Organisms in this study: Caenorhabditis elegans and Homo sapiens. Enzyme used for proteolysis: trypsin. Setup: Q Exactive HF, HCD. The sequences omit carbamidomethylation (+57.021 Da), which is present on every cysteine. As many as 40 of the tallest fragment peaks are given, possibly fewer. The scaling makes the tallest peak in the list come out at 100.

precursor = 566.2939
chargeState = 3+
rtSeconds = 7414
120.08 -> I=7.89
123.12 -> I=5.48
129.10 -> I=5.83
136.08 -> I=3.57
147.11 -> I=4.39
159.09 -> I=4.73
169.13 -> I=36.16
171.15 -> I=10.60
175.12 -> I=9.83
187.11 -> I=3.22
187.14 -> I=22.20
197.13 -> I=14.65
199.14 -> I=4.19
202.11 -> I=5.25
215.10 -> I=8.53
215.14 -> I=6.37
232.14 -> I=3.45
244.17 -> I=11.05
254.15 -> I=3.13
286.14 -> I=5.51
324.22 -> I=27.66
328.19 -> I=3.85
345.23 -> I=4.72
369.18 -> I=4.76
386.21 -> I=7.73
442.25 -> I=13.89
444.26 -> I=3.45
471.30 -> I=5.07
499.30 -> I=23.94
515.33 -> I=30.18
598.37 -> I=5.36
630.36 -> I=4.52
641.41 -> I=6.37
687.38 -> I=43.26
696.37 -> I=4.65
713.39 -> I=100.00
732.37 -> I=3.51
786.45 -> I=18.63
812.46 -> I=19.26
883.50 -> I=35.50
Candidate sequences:
* TIFDWELHTAPAAPK - probable
Mods: none
Molecular formula: C80H117N19O22
Calculated mass: 1695.8621 Da
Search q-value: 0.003
From protein: Integrator complex subunit 5 (ints-5, Q9U267)
Position in protein: 576-590
Stretches of unproven order: T1-I2, F3-H8, T9-A13
Fragment annotation: 120.08 (F immonium), 129.10 (y1-H2O), 147.11 (y1), 159.09 (W immonium), 187.14 (a2), 197.13 (b2-H2O), 215.14 (b2), 244.17 (y2), 328.19 (y7++), 444.26 (y9-H2O++)
Apparently also in the isolation window: RTGAIVDVPVGDGLLGR [z=3] - 175.12 (y1), 232.14 (y2), 345.23 (y3), 386.21 (b4), 499.30 (b5), 515.33 (y5), 598.37 (b6), 630.36 (y6), 687.38 (y7), 713.39 (b7), 786.45 (y8), 812.46 (b8), 883.50 (y9)